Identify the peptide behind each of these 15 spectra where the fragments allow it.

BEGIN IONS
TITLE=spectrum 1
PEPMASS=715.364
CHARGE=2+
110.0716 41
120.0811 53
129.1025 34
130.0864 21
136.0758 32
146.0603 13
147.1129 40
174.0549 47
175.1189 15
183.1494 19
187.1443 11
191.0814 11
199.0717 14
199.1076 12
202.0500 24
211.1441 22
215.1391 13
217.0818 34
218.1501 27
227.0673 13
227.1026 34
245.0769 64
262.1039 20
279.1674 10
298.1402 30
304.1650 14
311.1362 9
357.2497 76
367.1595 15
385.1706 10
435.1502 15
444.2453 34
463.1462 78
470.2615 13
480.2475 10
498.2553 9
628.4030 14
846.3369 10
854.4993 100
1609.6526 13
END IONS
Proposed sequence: DEW(+31.99)LPEASLPIK, 90%
Modified residues: dioxidation on W3 | Elemental formula: C65H100N14O22 | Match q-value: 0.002
Peak labels: {"y1-H2O+": 129.10, "y1-NH3+": 130.09, "y1+": 147.11, "internal LP-CO": 183.15, "internal PE-CO": 199.11, "internal LP": 211.14, "a2+": 217.08, "b2-H2O+": 227.07, "internal PE": 227.10, "b2+": 245.08, "internal PEA": 298.14, "y3+": 357.25, "internal PEAS": 385.17, "a3+": 435.15, "b3+": 463.15, "internal PEASL": 498.26, "y6+": 628.40, "y8+": 854.50}

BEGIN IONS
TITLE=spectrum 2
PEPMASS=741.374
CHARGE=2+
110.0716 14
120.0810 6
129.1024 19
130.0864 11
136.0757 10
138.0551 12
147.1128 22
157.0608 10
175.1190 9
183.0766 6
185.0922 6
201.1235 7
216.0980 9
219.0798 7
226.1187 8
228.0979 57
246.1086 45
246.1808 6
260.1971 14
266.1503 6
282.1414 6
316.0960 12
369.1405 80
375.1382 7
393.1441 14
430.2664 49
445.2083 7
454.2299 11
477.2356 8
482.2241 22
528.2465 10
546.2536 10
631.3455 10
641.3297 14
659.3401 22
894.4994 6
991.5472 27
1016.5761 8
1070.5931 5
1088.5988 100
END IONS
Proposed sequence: SSAM(+15.99)PPSYTIPSVK isolated at M+1, 99%
Modified residues: oxidation on M4 | Elemental formula: C65H105N15O22S | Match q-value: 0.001
Peak labels: {"y1-H2O+": 129.10, "y1-NH3+": 130.09, "immonium Y": 136.08, "y1+": 147.11, "b2-H2O+": 157.06, "internal PS": 185.09, "internal AM(+15.99)": 219.08, "b3-H2O+": 228.10, "b3+": 246.11, "y2+": 246.18, "b4+": 393.14, "y4+": 430.27, "internal PPSY": 445.21, "internal PPSYT": 546.25, "internal PPSYTI": 659.34, "y8+": 894.50, "y9+": 991.55, "y10-H2O+": 1070.59, "y10+": 1088.60}

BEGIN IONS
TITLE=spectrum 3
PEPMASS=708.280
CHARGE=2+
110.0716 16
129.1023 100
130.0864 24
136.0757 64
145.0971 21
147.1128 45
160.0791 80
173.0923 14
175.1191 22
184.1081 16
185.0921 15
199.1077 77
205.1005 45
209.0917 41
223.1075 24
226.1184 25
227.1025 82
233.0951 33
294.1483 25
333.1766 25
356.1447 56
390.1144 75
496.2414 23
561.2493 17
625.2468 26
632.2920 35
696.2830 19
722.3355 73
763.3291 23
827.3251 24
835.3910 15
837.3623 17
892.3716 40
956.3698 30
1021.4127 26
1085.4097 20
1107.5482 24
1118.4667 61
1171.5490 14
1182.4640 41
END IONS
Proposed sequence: MTPEEMASDEM(+15.99)K isolated at M+1, 99%
Modified residues: oxidation on M11 | Elemental formula: C55H91N13O24S3 | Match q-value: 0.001
Peak labels: {"y1-H2O+": 129.10, "y1-NH3+": 130.09, "y1+": 147.11, "a2+": 205.10, "b2+": 233.10, "y2+": 294.15, "internal PEE": 356.14, "y5-CH4SO+": 561.25, "y5+": 625.25, "y6-CH4SO+": 632.29, "y6+": 696.28, "y7-CH4SO+": 763.33, "y7+": 827.33, "y8-CH4SO+": 892.37, "y8+": 956.37, "y9-CH4SO+": 1021.41, "y9+": 1085.41, "y10-CH4SO+": 1118.47, "y10+": 1182.46}

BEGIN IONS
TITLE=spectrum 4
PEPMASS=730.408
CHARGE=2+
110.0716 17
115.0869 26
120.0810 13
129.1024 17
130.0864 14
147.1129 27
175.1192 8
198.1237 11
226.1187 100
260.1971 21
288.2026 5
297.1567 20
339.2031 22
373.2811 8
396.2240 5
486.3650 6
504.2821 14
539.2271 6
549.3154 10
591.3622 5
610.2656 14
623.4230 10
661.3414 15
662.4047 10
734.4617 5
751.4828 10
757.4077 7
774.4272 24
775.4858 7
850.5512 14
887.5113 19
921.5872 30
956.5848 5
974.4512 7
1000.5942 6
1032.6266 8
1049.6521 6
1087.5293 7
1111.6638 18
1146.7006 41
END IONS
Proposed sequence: C(+39.99)GLPQAVQHLIIK, 70%
Peak labels: {"immonium H": 110.07, "y1-H2O+": 129.10, "y1-NH3+": 130.09, "y1+": 147.11, "internal PQ-CO": 198.12, "internal PQ": 226.12, "y2+": 260.20, "internal PQA": 297.16, "internal LPQ": 339.20, "y3+": 373.28, "internal GLPQ": 396.22, "y4+": 486.37, "b5+": 539.23, "b6+": 610.27, "y5+": 623.42, "internal PQAVQH": 661.34, "y6-NH3+": 734.46, "y6+": 751.48, "y7+": 850.55, "y8+": 921.59, "b9+": 974.45, "y9-NH3+": 1032.63, "y9+": 1049.65, "b10+": 1087.53, "y10+": 1146.70}

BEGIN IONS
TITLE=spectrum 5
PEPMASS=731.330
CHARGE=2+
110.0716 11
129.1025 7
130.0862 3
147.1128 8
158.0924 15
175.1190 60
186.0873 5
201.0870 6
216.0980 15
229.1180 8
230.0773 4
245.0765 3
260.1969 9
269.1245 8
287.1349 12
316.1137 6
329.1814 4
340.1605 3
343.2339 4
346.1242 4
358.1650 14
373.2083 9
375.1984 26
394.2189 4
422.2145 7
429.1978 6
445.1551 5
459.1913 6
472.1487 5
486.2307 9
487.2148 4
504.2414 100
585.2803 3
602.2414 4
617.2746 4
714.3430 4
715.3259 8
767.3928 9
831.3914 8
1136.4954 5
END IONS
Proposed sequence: NATEDVPM(+15.99)VDPEK isolated at M+1, 40%
Peak labels: {"y1-H2O+": 129.10, "y1-NH3+": 130.09, "y1+": 147.11, "a2+": 158.09, "b2+": 186.09, "b3-H2O+": 269.12, "b3+": 287.13, "y3+": 373.21, "y7-CH4SO+": 767.39, "y7+": 831.39}

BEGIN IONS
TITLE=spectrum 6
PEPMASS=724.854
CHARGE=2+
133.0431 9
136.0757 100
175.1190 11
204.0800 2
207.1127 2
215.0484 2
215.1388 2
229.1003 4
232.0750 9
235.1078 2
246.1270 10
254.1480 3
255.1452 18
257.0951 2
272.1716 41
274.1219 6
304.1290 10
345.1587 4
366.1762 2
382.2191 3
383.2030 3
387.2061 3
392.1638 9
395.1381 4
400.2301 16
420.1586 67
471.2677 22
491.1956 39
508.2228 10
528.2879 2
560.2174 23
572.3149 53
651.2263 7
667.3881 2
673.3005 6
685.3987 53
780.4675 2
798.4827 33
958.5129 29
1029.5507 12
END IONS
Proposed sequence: C(+39.99)LYAC(+57.02)LLTAQPR, 75%
Peak labels: {"immonium C(cam)": 133.04, "immonium Y": 136.08, "y1+": 175.12, "internal AC(+57.02)-CO": 204.08, "internal YA-CO": 207.11, "internal LT": 215.14, "a2+": 229.10, "internal AC(+57.02)": 232.08, "internal YA": 235.11, "internal C(+57.02)L-CO": 246.13, "y2-NH3+": 255.15, "b2+": 257.10, "y2+": 272.17, "internal C(+57.02)L": 274.12, "internal AC(+57.02)L": 345.16, "y3-H2O+": 382.22, "y3-NH3+": 383.20, "internal C(+57.02)LL": 387.21, "a3+": 392.16, "internal YAC(+57.02)": 395.14, "y3+": 400.23, "b3+": 420.16, "y4+": 471.27, "b4+": 491.20, "internal LYAC(+57.02)": 508.22, "y5+": 572.31, "b5+": 651.23, "y6-H2O+": 667.39, "y6+": 685.40, "y7-H2O+": 780.47, "y7+": 798.48, "y8+": 958.51, "y9+": 1029.55}

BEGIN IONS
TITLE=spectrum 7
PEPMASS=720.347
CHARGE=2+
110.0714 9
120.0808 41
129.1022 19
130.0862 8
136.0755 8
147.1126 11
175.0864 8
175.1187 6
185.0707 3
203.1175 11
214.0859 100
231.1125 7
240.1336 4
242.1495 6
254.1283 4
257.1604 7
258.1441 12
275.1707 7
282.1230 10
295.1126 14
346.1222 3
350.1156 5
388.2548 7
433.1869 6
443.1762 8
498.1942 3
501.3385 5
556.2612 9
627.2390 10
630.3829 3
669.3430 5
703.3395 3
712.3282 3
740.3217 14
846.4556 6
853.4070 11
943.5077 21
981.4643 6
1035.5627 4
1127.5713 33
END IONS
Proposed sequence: FM(+15.99)W(+15.99)PSEELLQK, 90%
Modified residues: oxidation on M2 and oxidation on W3 | Elemental formula: C66H98N14O20S | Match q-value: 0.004
Peak labels: {"immonium F": 120.08, "y1-H2O+": 129.10, "y1-NH3+": 130.09, "y1+": 147.11, "b2-CH4SO+": 231.11, "y2-H2O+": 257.16, "y2-NH3+": 258.14, "y2+": 275.17, "b2+": 295.11, "internal SEE": 346.12, "y3+": 388.25, "b3-CH4SO+": 433.19, "internal PSEE": 443.18, "y4+": 501.34, "internal PSEEL": 556.26, "y5+": 630.38, "internal PSEELL": 669.34, "y7+": 846.46, "y8+": 943.51, "y9-H2O+": 1127.57}

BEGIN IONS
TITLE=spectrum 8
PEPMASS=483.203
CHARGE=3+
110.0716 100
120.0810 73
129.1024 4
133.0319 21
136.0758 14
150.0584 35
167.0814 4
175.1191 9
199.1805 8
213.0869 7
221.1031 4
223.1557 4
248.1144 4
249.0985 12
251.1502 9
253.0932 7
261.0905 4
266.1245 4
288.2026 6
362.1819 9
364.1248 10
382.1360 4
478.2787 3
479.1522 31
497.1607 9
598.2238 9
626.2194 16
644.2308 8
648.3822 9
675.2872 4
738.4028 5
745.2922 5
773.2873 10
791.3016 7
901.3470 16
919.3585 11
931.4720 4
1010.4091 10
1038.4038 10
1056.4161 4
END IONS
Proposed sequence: EDHDFFQHLEM, 99%
Modified residues: none | Elemental formula: C64H86N16O21S | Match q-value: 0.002 | Specificity: one end was not made by the enzyme
Peak labels: {"immonium H": 110.07, "immonium F": 120.08, "y1+": 150.06, "internal HL-CO": 223.16, "internal HL": 251.15, "internal DH": 253.09, "y2-H2O+": 261.09, "internal QH": 266.12, "b3-H2O+": 364.12, "b3+": 382.14, "b4-H2O+": 479.15, "b4+": 497.16, "b5-H2O+": 626.22, "b5+": 644.23, "b6-H2O+": 773.29, "b6+": 791.30, "b7-H2O+": 901.35, "b7+": 919.36, "b8-H2O+": 1038.40, "b8+": 1056.42}

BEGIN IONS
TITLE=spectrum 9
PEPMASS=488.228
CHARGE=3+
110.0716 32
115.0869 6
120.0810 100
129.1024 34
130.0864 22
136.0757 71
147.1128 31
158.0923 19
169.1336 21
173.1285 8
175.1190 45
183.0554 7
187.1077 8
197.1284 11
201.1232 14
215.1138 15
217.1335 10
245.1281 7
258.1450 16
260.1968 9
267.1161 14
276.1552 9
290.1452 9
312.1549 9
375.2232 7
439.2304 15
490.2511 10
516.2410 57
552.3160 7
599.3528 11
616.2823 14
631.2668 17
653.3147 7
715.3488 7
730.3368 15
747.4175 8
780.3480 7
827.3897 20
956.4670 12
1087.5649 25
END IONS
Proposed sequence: FLHSC(+57.02)YYDVEK isolated at M+2, 90%
Modified residues: carbamidomethylation on C5 | Elemental formula: C67H93N15O20S | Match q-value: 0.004 | Protein match: Alpha-tocopherol transfer protein-like (LOC118274014, A0A9R0ENU7) | Organism: Spodoptera frugiperda
Peak labels: {"immonium H": 110.07, "immonium F": 120.08, "y1-H2O+": 129.10, "y1-NH3+": 130.09, "immonium Y": 136.08, "y1+": 147.11, "y2-H2O+": 258.15, "y2+": 276.16, "y3+": 375.22, "y4+": 490.25, "y5+": 653.31}

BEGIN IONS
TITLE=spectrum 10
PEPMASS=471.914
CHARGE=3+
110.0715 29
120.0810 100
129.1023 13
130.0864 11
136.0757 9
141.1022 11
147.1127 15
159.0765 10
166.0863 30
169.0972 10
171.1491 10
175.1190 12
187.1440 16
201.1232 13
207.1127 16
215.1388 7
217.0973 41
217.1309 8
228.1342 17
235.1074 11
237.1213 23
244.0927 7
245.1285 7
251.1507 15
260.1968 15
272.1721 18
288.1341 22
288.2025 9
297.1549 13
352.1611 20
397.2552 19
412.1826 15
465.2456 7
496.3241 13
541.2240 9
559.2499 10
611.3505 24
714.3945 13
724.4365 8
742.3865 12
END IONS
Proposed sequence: FPAQDELDVHLK isolated at M+2, 99%
Modified residues: none | Elemental formula: C64H98N16O20 | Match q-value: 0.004
Peak labels: {"immonium H": 110.07, "immonium F": 120.08, "y1-H2O+": 129.10, "y1-NH3+": 130.09, "y1+": 147.11, "a2+": 217.13, "b2+": 245.13, "y2+": 260.20, "internal PAQ": 297.15, "internal DVH": 352.16, "y3+": 397.26, "internal PAQD": 412.18, "precursor-H2O+++": 465.25, "y4+": 496.32, "internal PAQDE": 541.22, "b5+": 559.25, "y5+": 611.35, "y6+": 724.44}

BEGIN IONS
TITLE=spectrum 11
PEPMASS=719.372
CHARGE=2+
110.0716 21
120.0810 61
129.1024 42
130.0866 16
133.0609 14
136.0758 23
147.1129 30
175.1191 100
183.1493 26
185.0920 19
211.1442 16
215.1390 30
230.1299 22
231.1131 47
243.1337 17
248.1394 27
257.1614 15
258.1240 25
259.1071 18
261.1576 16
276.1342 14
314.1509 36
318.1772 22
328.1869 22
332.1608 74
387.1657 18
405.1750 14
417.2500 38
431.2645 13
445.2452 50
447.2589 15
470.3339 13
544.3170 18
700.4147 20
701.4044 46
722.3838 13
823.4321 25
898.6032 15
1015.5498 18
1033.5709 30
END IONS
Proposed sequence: QFEPLTTW(+3.99)LGNK, 90%
Modified residues: oxidation to kynurenine on W8 | Elemental formula: C66H100N16O20 | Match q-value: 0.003
Peak labels: {"immonium F": 120.08, "y1-H2O+": 129.10, "y1-NH3+": 130.09, "y1+": 147.11, "a2+": 248.14, "b2-H2O+": 258.12, "b2-NH3+": 259.11, "y2+": 261.16, "b2+": 276.13, "y3+": 318.18, "b3-H2O+": 387.17, "b3+": 405.18, "y4+": 431.26, "y6+": 722.38, "y7+": 823.43, "y9-H2O+": 1015.55, "y9+": 1033.57}

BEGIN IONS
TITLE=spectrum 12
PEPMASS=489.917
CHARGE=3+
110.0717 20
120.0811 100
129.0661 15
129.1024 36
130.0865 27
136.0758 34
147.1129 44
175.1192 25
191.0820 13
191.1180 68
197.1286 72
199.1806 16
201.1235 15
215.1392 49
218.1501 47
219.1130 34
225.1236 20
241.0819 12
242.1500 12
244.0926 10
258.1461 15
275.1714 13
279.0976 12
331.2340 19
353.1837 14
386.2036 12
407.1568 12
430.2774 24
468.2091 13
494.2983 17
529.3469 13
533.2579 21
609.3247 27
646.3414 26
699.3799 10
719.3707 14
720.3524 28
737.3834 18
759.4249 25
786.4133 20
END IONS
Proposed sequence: M(+15.99)TAFTLSSLQSHK isolated at M+1, 55%
Peak labels: {"immonium H": 110.07, "immonium F": 120.08, "y1-H2O+": 129.10, "y1-NH3+": 130.09, "y1+": 147.11, "y6+": 699.38, "y7+": 786.41}

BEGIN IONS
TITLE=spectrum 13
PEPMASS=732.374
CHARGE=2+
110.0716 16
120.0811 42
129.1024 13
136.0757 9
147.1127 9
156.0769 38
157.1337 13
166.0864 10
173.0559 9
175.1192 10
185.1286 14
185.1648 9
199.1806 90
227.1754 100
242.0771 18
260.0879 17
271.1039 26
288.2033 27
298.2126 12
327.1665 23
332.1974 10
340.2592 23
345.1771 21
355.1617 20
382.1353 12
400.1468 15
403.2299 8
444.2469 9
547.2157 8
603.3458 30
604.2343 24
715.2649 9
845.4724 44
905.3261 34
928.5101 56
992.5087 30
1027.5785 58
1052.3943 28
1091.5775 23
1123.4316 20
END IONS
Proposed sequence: GN(+0.98)SIVM(+15.99)LESLDRI, 98%
Modified residues: deamidation on N2 and oxidation on M6 | Elemental formula: C61H106N16O23S | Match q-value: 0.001 | Protein match: Small nuclear ribonucleoprotein G (LOC118280594, A0A2H1X0T2) | Organism: Spodoptera frugiperda
Peak labels: {"b2+": 173.06, "b3-H2O+": 242.08, "b3+": 260.09, "y2+": 288.20, "b4-H2O+": 355.16, "y3+": 403.23, "y5+": 603.35, "y7+": 845.47, "y8-CH4SO+": 928.51, "y8+": 992.51, "y9-CH4SO+": 1027.58, "y9+": 1091.58}

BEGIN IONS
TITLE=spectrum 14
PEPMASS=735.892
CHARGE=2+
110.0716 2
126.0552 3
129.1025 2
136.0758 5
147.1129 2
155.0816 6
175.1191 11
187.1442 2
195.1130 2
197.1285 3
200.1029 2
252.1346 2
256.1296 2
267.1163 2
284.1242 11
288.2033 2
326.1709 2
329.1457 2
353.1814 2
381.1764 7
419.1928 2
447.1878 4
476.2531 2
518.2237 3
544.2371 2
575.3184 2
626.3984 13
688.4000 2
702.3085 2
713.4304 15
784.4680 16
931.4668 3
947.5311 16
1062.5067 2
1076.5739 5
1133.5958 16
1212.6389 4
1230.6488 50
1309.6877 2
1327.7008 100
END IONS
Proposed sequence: AAPPGEYASPLQLR isolated at M+1, 99%
Modified residues: none | Elemental formula: C66H104N18O20 | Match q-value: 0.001
Peak labels: {"immonium Y": 136.08, "internal PG": 155.08, "y1+": 175.12, "internal PP": 195.11, "internal PPG": 252.13, "internal ASP": 256.13, "internal PGE": 284.12, "y2+": 288.20, "internal PPGE": 381.18, "internal YASP": 419.19, "internal PGEY": 447.19, "internal PGEYA": 518.22, "internal PPGEY": 544.24, "y5+": 626.40, "y6+": 713.43, "y7+": 784.47, "y8+": 947.53, "y9+": 1076.57, "y10+": 1133.60, "y11-H2O+": 1212.64, "y11+": 1230.65, "y12-H2O+": 1309.69, "y12+": 1327.70}

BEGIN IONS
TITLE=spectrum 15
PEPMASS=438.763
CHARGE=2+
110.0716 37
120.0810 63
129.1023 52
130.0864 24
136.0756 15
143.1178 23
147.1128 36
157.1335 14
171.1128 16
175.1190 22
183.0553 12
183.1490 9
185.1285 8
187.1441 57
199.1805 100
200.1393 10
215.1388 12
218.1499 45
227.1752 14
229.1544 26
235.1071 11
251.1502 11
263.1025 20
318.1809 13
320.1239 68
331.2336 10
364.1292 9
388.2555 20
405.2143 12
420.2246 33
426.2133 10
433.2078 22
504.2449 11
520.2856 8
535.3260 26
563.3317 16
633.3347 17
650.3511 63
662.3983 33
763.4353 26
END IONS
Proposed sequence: IIDFGLAK, 99%
Modified residues: none | Elemental formula: C42H69N9O11 | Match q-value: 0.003 | Specificity: one end was not made by the enzyme
Peak labels: {"immonium F": 120.08, "y1-H2O+": 129.10, "y1-NH3+": 130.09, "internal GL-CO": 143.12, "y1+": 147.11, "internal LA-CO": 157.13, "internal GL": 171.11, "internal LA": 185.13, "a2+": 199.18, "y2-H2O+": 200.14, "y2+": 218.15, "b2+": 227.18, "internal DF-CO": 235.11, "internal DF": 263.10, "internal FGL": 318.18, "internal DFG": 320.12, "y3+": 331.23, "y4+": 388.26, "internal IDFG": 433.21, "y5+": 535.33, "y6+": 650.35, "y7+": 763.44}

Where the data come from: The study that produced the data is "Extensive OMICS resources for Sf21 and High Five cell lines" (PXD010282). The study's record names Spodoptera frugiperda and Trichoplusia ni. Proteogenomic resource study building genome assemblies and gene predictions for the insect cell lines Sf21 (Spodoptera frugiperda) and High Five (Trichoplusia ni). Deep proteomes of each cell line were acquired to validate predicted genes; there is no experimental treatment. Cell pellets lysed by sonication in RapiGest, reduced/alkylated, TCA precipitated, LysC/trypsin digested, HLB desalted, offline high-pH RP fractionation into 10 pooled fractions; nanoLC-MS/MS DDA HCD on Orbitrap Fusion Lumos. Proteins were proteolysed with trypsin. The software merged each recognised isotope cluster into one peak at charge 1.